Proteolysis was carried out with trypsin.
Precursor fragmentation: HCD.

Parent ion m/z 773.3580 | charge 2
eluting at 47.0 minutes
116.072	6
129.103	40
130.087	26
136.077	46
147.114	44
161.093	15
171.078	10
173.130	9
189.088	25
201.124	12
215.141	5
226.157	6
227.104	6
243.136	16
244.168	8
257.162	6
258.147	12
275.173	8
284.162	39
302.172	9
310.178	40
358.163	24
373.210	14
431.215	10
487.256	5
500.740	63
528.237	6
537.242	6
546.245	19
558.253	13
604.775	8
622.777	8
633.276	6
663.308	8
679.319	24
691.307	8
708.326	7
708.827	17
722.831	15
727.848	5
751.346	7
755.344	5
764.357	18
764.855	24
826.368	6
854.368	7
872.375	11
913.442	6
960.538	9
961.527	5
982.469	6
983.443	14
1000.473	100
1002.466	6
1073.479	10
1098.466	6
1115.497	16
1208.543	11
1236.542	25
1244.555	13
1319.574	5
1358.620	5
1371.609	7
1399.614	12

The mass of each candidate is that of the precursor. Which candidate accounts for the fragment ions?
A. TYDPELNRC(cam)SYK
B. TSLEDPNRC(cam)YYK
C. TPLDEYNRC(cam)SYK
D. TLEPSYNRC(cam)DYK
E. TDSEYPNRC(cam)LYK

Best fit: B
Matched b and y ions: 5 for A, 20 for B, 5 for C, 6 for D and 5 for E.

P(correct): 0.99
Marked peaks: 1000.473 [y7], 500.740 [y7²⁺], 136.077 [imm(Y)], 147.114 [y1], 129.103 [y1-H2O], 310.178 [y2], 284.162 [b3-H2O], 130.087 [y1-NH3], 1236.542 [b10], 189.088 [b2], 358.163 [int. LED], 679.319 [y10²⁺], 764.855 [precursor-NH3²⁺], 546.245 [b5], 764.357 [precursor-H2O²⁺], 243.136 [int. LE], 1115.497 [y8], 722.831 [y11²⁺], 161.093 [a2], 983.443 [y7-NH3], 558.253 [y8²⁺], 1244.555 [y9], 201.124 [int. SL], 1399.614 [b11], 1208.543 [a10], 431.215 [b4], 171.078 [b2-H2O], 1073.479 [b9], 173.130 [int. SL-CO], 302.172 [b3], 691.307 [b11-H2O²⁺], 622.777 [y9²⁺], 854.368 [int. PNRC(cam)YY], 1371.609 [a11], 528.237 [b5-H2O], 633.276 [y4], 1098.466 [y8-NH3], 913.442 [b8], 537.242 [b9²⁺], 215.141 [int. LE-CO]